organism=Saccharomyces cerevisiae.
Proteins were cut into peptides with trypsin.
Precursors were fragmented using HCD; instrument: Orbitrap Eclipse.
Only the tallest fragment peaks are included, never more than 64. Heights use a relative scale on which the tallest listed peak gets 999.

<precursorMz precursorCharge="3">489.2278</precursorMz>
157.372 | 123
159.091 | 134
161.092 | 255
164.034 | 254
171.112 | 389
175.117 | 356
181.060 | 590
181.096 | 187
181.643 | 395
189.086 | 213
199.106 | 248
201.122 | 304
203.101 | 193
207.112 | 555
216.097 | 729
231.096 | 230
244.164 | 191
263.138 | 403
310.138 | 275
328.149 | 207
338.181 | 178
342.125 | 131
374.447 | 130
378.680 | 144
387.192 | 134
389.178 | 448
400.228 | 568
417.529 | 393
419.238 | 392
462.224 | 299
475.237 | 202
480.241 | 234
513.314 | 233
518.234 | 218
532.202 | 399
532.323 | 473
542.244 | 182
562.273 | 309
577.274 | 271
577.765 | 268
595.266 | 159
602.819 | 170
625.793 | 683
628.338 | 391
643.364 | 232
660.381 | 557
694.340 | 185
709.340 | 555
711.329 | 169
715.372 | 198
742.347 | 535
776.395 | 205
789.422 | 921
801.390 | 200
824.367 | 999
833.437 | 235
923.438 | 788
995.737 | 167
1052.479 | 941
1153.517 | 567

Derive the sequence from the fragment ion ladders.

Neutral precursor mass: 1464.662 Da, from m/z 489.2278 at charge 3+.

The y-ion series, read from the C-terminus, with a start of 19.018 (water plus a proton):
y1 175.117: +156.099 = R
y2 338.181: +163.064 = Y
y3 475.237: +137.056 = H
y4 562.273: +87.036 = S
y5 709.340: +147.067 = F
y6 824.367: +115.027 = D
y7 923.438: +99.071 = V
y8 1052.479: +129.041 = E
y9 1153.517: +101.038 = T
Taking the last y ion from MH+ leaves 312.15 = an unread stretch

From these steps alone: {312.15}TEVDFSHYR.

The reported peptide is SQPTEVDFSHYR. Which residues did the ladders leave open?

312.15: SQP, 312.143 by calculation
Total: 1464.663 Da calculated, 1464.662 Da from the precursor.

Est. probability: 0.99
Matched peaks:
175.12	y1
338.18	y2
475.24	y3
562.27	y4
709.34	y5
824.37	y6
923.44	y7
462.22	y7^2
1052.48	y8
1153.52	y9
577.27	y9^2
625.79	y10^2
417.53	y10^3
216.10	b2
518.23	y8-NH3^2
310.14	int(PTE-H2O)
328.15	int(PTE)
542.24	int(PTEVD)